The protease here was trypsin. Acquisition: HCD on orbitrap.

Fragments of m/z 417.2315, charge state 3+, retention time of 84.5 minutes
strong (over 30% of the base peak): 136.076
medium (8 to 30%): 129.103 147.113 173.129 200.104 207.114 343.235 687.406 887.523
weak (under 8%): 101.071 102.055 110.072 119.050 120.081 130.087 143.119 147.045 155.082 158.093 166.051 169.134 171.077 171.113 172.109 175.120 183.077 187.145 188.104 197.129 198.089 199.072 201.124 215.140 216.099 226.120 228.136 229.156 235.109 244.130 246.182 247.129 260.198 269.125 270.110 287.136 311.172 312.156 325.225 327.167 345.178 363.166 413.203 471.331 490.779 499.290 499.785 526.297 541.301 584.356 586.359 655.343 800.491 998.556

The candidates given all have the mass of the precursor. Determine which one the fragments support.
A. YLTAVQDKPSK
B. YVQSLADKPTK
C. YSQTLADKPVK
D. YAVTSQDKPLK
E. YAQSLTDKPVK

Select E (YAQSLTDKPVK). Series b and y, matched ions: 1 for A, 1 for B, 5 for C, 3 for D and 10 for E.

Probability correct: 99%
Marked peaks: 101.071 imm(Q), 129.103 y1-H2O, 130.087 y1-NH3, 136.076 imm(Y), 147.113 y1, 169.134 int. PV-CO, 172.109 int. AQ-CO, 173.129 int. SL-CO, 187.145 int. LT-CO, 188.104 int. QS-CO, 197.129 int. PV, 198.089 int. QS-H2O, 200.104 int. AQ, 201.124 int. SL, 207.114 a2, 215.140 int. LT, 216.099 int. QS, 229.156 y2-NH3, 235.109 b2, 244.130 int. DK, 246.182 y2, 269.125 int. AQS-H2O, 287.136 int. AQS, 325.225 y3-H2O, 327.167 int. TDK-H2O, 343.235 y3, 345.178 int. TDK, 363.166 b3, 471.331 y4, 499.290 y9-H2O++, 499.785 y9-NH3++, 586.359 y5, 687.406 y6, 800.491 y7, 887.523 y8, 998.556 y9-NH3